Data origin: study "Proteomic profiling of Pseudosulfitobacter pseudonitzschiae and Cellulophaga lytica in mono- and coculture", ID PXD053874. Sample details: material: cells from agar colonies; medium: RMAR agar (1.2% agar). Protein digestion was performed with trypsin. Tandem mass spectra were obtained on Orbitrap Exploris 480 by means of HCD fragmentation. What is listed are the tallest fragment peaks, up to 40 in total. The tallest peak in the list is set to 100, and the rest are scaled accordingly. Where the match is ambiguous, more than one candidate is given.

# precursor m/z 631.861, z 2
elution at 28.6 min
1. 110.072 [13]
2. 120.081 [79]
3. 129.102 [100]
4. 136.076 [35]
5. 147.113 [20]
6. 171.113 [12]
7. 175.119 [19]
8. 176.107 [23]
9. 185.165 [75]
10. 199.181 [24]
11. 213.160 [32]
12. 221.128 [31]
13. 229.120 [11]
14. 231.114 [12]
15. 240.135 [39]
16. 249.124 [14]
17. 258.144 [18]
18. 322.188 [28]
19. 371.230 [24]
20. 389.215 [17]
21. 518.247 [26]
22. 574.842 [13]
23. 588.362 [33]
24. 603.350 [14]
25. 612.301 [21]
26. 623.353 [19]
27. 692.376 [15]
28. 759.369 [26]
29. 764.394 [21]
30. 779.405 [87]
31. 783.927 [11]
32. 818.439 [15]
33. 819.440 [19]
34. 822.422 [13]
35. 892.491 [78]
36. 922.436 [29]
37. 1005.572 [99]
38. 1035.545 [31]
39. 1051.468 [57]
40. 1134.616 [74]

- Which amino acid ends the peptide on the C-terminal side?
  That is arginine (R).

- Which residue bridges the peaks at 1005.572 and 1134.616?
  The residue mass of glutamate (E) is 129.043, which matches the gap of 129.044.

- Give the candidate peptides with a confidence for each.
  KEILSQLEFR, probability 0.99

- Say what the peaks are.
  1005.572 (y8); 779.405 (y6); 120.081 (imm F); 892.491 (y7); 1134.616 (y9); 240.135 (b2-H2O); 322.188 (y2); 371.230 (b3); 623.353 (precursor-NH3 2+); 175.119 (y1); 258.144 (b2); 692.376 (y5)
Apparently also in the isolation window: LVEYFSNYTK [z=2] - 147.113 (y1); 213.160 (b2); 612.301 (y5); 759.369 (y6); 922.436 (y7); 1051.468 (y8)